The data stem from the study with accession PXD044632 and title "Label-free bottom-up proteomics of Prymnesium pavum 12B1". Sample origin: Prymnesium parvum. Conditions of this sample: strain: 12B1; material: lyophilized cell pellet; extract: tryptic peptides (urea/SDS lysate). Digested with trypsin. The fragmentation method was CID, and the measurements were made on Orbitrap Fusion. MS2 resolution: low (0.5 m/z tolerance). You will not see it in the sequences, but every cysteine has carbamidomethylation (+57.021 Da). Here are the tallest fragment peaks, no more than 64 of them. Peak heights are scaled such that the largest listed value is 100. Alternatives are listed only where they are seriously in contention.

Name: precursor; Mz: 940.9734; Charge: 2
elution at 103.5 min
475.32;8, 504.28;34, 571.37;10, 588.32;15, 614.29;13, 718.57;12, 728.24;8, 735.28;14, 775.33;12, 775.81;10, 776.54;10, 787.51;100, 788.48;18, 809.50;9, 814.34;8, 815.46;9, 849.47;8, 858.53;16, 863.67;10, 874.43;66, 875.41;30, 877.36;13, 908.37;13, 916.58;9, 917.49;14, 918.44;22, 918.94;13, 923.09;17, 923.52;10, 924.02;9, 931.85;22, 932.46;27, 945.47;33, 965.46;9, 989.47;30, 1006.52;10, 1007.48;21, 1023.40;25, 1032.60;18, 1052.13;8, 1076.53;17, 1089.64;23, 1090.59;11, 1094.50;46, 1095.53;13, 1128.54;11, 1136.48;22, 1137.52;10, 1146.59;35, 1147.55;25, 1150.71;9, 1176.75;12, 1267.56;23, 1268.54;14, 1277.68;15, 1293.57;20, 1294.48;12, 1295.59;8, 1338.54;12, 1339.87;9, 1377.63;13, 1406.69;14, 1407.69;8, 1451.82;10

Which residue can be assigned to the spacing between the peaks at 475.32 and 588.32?
The gap equals 113.00 and corresponds to leucine or isoleucine (L/I), which has a residue mass of 113.08.

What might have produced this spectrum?
NAAFALFGGSASPSVSELR
Confidence: 99%

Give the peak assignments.
504.28 (y4), 787.51 (y7), 874.43 (y8), 945.47 (y9), 1032.60 (y10), 1089.64 (y11), 1146.59 (y12), 1293.57 (y13), 1406.69 (y14), 475.32 (b5), 588.32 (b6), 735.28 (b7), 849.47 (b9), 1007.48 (b11), 1094.50 (b12), 1377.63 (b15), 1128.54 (y12-H2O), 571.37 (b6-NH3), 775.33 (b8-NH3), 918.44 (b10-H2O), 989.47 (b11-H2O), 1076.53 (b12-H2O), 931.85 (precursor-H2O++), 788.48 (y7 M+1), 875.41 (y8 M+1), 1090.59 (y11 M+1), 1095.53 (b12 M+1), 1147.55 (y12 M+1), 1294.48 (y13 M+1), 1407.69 (y14 M+1)